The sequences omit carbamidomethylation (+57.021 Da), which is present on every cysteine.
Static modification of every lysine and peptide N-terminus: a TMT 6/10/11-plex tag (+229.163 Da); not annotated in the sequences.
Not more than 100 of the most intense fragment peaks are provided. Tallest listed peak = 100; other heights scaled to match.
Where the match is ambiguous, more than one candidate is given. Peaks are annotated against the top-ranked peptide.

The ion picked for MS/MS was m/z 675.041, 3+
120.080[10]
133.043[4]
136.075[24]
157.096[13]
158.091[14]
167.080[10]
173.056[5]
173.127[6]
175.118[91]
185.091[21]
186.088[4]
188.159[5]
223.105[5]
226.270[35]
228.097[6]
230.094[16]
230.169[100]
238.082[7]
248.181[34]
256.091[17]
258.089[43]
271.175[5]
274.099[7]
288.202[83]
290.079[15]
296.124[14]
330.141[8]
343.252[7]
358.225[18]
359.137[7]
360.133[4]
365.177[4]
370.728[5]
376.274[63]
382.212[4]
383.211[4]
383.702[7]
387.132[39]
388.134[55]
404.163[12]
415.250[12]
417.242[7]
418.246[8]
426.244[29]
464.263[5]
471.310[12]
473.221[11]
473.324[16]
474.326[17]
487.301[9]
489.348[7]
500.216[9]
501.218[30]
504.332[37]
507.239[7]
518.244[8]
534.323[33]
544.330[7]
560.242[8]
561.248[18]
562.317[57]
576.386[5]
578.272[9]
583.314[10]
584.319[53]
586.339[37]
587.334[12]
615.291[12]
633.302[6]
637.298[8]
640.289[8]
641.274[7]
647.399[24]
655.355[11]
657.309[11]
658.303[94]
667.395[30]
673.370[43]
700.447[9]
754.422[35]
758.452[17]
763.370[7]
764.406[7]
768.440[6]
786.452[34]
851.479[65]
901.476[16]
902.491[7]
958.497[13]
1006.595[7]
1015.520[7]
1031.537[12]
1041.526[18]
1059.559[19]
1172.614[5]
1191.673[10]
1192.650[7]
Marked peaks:
- 376.274: y1 +K
- 504.332: y2 +Q
- 667.395: y3 +Y
- 754.422: y4 +S
- 851.479: y5 +P
- 426.244: y5++
- 358.225: b1 +Q
- 471.310: b2 +I
- 586.339: b3 +D
- 673.370: b4 +S
- 786.452: b5 +I
- 901.476: b6 +N[Deamidated]
- 958.497: b7 +G
- 1059.559: b8 +T
- 1172.614: b9 +L
- 487.301: y2-NH3
- 417.242: y5-H2O++
- 655.355: b4-H2O
- 768.440: b5-H2O
- 1041.526: b8-H2O
- 136.075: immonium Y
- 230.169: intact tag
Suggested sequence: QIDSIN[Deamidated]GTLPSYQK - 0.99
Molecular formula: C84[13C]8H149N19[15N]2O29
Matched intensity: 34%
Backbone bonds with an ion: 13 of 13
Source protein: Intersectin-2 (ITSN2, Q9NZM3)
Residues: 336-349
Protein's organism: Homo sapiens

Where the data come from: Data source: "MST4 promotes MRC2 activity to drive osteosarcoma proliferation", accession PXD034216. The biological material was derived from Homo sapiens. Conditions of this sample: strain: SaOS-2; material: osteosarcoma cells; tmt mix: MST4 overexpression and empty vector control, three replicates each. Proteolytic enzyme: trypsin. MS/MS on Orbitrap Fusion, fragmentation by HCD.